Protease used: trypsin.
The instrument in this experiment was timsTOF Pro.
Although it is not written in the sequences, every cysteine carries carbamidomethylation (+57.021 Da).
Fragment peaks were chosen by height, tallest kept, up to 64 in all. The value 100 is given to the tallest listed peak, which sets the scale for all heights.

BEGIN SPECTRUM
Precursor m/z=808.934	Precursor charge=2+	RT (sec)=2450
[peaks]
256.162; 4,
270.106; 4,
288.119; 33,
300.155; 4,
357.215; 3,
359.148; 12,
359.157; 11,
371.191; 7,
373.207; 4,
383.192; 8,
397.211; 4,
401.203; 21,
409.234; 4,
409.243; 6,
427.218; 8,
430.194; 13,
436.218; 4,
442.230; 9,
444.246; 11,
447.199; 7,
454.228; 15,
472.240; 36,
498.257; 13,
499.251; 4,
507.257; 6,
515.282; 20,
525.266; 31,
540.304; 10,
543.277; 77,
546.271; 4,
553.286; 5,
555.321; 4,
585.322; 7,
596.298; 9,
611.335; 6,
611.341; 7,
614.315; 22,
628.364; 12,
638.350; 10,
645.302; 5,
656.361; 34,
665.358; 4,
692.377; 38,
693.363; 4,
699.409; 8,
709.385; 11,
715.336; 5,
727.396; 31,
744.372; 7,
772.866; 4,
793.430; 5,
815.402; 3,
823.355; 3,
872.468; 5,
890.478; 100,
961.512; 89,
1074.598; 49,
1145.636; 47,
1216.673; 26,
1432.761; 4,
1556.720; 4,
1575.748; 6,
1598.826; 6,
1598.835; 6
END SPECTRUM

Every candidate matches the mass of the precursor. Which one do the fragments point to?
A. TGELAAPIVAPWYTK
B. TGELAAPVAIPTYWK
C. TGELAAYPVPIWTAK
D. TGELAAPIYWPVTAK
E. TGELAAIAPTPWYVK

Candidate E.

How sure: high, 99%
Matched peaks:
y(3): 409.243
y(5): 692.377
y(6): 793.430
y(7): 890.478
y(8): 961.512
y(9): 1074.598
y(10): 1145.636
y(11): 1216.673
b(3): 288.119
b(4): 401.203
b(5): 472.240
b(6): 543.277
b(7): 656.361
b(8): 727.396
y(7)-H2O: 872.468
b(3)-H2O: 270.106
b(4)-H2O: 383.192
b(5)-H2O: 454.228
b(6)-H2O: 525.266
b(7)-H2O: 638.350
b(8)-H2O: 709.385
a(4): 373.207
a(5): 444.246
a(6): 515.282
a(7): 628.364
internal-GEL: 300.155
internal-GELA: 371.191
internal-PWYV: 546.271
internal-PTPWY: 645.302
internal-PTPWYV: 744.372